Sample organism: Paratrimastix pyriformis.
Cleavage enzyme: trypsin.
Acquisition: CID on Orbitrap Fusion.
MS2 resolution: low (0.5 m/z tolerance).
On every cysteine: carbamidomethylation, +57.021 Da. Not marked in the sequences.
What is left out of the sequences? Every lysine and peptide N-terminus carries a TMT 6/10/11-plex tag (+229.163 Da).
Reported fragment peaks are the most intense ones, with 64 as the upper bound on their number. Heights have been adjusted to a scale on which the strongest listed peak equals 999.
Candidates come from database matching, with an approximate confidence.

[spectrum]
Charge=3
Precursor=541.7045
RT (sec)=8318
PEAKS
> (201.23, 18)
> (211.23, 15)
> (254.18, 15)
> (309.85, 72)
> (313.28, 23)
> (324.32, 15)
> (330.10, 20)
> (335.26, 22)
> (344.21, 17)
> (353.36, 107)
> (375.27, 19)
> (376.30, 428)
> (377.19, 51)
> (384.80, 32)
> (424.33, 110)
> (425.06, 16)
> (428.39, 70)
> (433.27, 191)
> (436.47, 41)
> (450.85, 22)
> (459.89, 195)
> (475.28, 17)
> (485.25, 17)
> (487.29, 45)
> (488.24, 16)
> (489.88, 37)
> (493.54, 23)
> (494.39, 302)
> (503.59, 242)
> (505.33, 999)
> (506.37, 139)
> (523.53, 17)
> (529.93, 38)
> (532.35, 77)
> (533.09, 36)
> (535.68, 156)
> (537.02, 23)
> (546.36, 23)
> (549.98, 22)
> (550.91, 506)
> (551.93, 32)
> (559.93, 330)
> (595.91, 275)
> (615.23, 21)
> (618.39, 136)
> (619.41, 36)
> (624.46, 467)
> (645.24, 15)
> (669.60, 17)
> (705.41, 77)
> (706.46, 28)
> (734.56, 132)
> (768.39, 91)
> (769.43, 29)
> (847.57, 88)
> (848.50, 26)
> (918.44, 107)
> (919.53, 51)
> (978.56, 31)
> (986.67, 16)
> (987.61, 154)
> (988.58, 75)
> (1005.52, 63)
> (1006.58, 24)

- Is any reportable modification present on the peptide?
  Nope.

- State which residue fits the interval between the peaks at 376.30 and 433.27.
  The gap amounts to 56.97; the matching residue is glycine (G) at residue mass 57.02.

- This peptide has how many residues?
  Its length is 11 residues.

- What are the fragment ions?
  376.30 y_1
377.19 y_1 M+1
384.80 b_5²⁺
424.33 b_6-H2O²⁺
428.39 y_6²⁺
433.27 y_2
489.88 b_7²⁺
532.35 y_3
535.68 prec-H2O³⁺
546.36 b_8²⁺
595.91 b_9²⁺
624.46 b_10²⁺
768.39 b_5
769.43 b_5 M+1
847.57 b_6-H2O
848.50 b_6-H2O M+1
978.56 b_7

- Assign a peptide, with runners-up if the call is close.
  QVVIVPILVGK
ID confidence: almost certain
Other possibilities: none in contention

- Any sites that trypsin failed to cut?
  No missed sites.

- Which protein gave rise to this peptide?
  proline--tRNA ligase (PAPYR_8004, A0ABQ8UBN1), residues 374 to 384.

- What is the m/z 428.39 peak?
  The annotation at m/z 428.39 is y_6²⁺, which stands for the last 6 residues (PILVGK), charge 2+.

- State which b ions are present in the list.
  b5, b7, b8, b9 and b10.